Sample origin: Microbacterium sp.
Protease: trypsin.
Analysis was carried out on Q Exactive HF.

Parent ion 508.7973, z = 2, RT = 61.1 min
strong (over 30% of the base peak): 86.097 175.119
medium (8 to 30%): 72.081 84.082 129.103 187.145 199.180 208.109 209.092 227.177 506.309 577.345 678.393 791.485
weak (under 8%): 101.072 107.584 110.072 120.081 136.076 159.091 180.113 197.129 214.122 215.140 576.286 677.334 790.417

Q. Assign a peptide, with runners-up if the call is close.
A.
- QPLTAAFLR 99%

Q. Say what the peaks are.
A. y1+ = 175.119, y4+ = 506.309, y5+ = 577.345, y6+ = 678.393, y7+ = 791.485, b2-H2O+ = 208.109, b2-NH3+ = 209.092, a1+ = 101.072, int(LT-CO) = 187.145, int(LT-H2O) = 197.129, int(LT) = 215.140, L/I immonium = 86.097, F immonium = 120.081

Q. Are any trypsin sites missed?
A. None present.

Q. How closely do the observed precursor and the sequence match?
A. Error -1.4 ppm vs. calculated m/z 508.7980.

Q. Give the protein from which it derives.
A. Uncharacterized protein (MTE01_18090, A0A4Y3QKQ5, Microbacterium testaceum), residues 104 to 112 (other genes whose proteins hold it: 7).